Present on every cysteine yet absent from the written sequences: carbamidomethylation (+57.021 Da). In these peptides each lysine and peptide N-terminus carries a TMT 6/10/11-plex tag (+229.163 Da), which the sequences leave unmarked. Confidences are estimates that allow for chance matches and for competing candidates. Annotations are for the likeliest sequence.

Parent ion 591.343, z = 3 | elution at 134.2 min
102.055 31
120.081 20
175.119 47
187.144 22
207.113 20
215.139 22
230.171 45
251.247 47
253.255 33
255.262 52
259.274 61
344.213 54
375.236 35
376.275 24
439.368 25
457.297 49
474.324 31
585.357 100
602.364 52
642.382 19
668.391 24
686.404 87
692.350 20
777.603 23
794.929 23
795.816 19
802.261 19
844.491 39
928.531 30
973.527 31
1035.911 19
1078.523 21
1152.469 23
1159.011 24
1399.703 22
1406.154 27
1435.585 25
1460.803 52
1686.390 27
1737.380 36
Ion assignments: {"175.119": "y_1+ +R", "375.236": "y_3+ +VT", "602.364": "y_5+ +QV", "844.491": "y_7+ +LE", "973.527": "y_8+ +E", "344.213": "b_1+ +N", "457.297": "b_2+ +L", "585.357": "b_3+ +Q", "686.404": "b_4+ +T", "928.531": "b_6+ +LE", "668.391": "b_4-H2O+", "102.055": "immonium E", "230.171": "tag ion"}
Call: NLQTLELEQVVTR, probability 99%
Modifications: only the fixed ones
Chemical formula: C74[13C]4H135N20[15N]O25
Monoisotopic mass: 1771.0043 Da
Matched intensity: 45%
Cleavages seen: 9 of 12
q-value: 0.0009
From protein: Ras GTPase-activating-like protein IQGAP1 (MGAL_10B071058, A0A8B6EJ05)
Protein positions: 1466-1478
Protein's organism: Mytilus galloprovincialis
Measured neutral mass: 1771.007 Da
Residues the ladder does not order: L7-E8, Q9-V10, V11-T12

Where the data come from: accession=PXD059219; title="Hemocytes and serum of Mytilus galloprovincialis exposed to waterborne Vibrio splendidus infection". The sample derives from Mytilus galloprovincialis. Proteins were subjected to digestion with trypsin. The instrument was LTQ Orbitrap Elite.